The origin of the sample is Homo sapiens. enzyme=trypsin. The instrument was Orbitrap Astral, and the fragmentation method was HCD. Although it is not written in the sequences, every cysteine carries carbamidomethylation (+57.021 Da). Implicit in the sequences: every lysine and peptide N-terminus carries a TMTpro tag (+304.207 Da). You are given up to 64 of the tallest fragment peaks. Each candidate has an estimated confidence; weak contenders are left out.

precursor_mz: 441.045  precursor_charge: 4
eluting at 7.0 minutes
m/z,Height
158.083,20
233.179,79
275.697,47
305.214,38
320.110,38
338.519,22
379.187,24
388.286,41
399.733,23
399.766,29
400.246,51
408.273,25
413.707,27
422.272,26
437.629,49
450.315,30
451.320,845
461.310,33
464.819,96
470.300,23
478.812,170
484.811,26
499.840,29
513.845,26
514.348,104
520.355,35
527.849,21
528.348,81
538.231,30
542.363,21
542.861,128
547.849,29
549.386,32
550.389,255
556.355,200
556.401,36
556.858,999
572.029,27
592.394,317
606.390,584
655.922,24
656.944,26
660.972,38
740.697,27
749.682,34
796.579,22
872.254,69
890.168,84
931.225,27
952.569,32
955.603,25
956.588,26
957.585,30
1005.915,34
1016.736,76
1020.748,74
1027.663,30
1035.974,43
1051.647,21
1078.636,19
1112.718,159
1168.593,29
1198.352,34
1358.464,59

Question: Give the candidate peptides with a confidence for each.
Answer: TLRPALVGVVK
Match probability: 95%

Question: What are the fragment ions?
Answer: y2^2 at 275.70 | cleaved tag at 305.21 | b5^2 at 422.27 | y1 at 451.32 | b6-NH3^2 at 470.30 | b6^2 at 478.81 | b7^2 at 528.35 | b8-H2O^2 at 547.85 | y2 at 550.39 | b8^2 at 556.86 | b9^2 at 606.39 | b10^2 at 655.92 | b8 at 1112.72

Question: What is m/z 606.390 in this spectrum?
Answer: m/z 606.390: b9^2, the first 9 residues (TLRPALVGV), charge 2+.